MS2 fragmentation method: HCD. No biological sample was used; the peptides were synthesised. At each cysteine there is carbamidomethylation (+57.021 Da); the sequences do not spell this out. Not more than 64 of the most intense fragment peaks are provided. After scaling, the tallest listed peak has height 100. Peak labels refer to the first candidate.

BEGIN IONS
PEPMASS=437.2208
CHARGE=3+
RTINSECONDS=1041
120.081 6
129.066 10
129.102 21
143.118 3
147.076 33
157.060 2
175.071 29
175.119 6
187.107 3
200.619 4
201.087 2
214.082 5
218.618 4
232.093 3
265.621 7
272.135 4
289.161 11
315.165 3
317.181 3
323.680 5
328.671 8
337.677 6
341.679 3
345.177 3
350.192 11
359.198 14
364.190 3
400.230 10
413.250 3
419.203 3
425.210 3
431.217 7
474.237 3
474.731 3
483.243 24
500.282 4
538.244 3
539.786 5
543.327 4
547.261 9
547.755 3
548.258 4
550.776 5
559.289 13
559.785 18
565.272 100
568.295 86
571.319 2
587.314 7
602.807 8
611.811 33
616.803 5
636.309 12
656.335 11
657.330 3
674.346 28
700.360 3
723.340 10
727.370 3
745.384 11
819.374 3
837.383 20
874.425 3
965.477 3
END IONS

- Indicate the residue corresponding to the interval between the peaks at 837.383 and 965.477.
  The step is 128.094; lysine (K) has residue mass 128.095 and matches it.

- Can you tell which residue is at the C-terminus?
  Arginine, symbol R.

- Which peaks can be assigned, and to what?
  175.119 y1 +R, 289.161 y2 +N, 218.618 y3++ +F, 565.272 y4 +E, 636.309 y5 +A, 723.340 y6 +S, 837.383 y7 +N, 965.477 y8 +K, 483.243 y8++, 539.786 y9++ +L, 568.295 y10++ +G, 611.811 y11++ +S, 175.071 b2 +SS, 232.093 b3 +G, 345.177 b4 +L, 587.314 b6 +KN, 674.346 b7 +S, 337.677 b7++, 745.384 b8 +A, 874.425 b9 +E, 272.135 y2-NH3, 547.261 y4-H2O, 819.374 y7-H2O, 474.237 y8-H2O++, 474.731 y8-NH3++, 559.289 y10-H2O++, 559.785 y10-NH3++, 602.807 y11-H2O++, 157.060 b2-H2O, 214.082 b3-H2O, 656.335 b7-H2O, 328.671 b7-H2O++, 727.370 b8-H2O, 364.190 b8-H2O++, 147.076 a2, 317.181 a4, 431.217 parent-H2O+++, 201.087 int AE, 413.250 int GLKN, 120.081 Imm-F

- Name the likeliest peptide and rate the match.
  SSGLKNSAEFNR
Certainty: firm, 99%
Close rivals: nothing close

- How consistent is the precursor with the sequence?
  Calc. m/z 437.2214, error -1.3 ppm.

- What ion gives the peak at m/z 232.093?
  m/z 232.093: b3, the first 3 residues (SSG), charge 1+.

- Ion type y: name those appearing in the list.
  y1, y2, y3, y4, y5, y6, y7, y8, y9, y10 and y11.

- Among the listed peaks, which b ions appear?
  b2, b3, b4, b6, b7, b8 and b9.